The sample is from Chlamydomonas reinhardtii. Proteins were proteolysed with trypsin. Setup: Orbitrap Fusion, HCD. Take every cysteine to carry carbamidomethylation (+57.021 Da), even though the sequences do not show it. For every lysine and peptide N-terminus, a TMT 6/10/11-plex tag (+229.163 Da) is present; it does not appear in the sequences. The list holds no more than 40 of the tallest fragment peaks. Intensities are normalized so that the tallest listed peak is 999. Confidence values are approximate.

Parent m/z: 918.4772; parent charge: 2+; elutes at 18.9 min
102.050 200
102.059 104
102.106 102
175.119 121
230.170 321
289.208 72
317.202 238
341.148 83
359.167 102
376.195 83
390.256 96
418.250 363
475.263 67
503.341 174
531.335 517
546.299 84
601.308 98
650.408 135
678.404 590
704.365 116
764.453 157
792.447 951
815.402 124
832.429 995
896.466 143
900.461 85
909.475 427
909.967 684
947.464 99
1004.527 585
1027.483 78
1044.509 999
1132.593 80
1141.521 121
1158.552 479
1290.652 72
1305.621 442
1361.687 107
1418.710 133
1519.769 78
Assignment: STLFNPDQSAAVNSR
Confidence: 99%
Other candidates: none
Mods: only the fixed ones
Precursor mass error: +1.2 ppm
Intensity explained: 92%
Cleavages seen: 12 of 14
Taxon: Chlamydomonas reinhardtii
Fragment ions: 175.119 [y1 +R]; 376.195 [y3 +NS]; 475.263 [y4 +V]; 546.299 [y5 +A]; 704.365 [y7 +SA]; 832.429 [y8 +Q]; 947.464 [y9 +D]; 1044.509 [y10 +P]; 1158.552 [y11 +N]; 1305.621 [y12 +F]; 1418.710 [y13 +L]; 317.202 [b1 +S]; 418.250 [b2 +T]; 531.335 [b3 +L]; 678.404 [b4 +F]; 792.447 [b5 +N]; 1004.527 [b7 +PD]; 1132.593 [b8 +Q]; 1290.652 [b10 +SA]; 1361.687 [b11 +A]; 359.167 [y3-17]; 815.402 [y8-17]; 1027.483 [y10-17]; 1141.521 [y11-17]; 289.208 [a1]; 390.256 [a2]; 503.341 [a3]; 650.408 [a4]; 764.453 [a5]; 909.475 [parent-18^2+]; 909.967 [parent-17^2+]; 341.148 [int(PDQ)]; 230.170 [cleaved tag]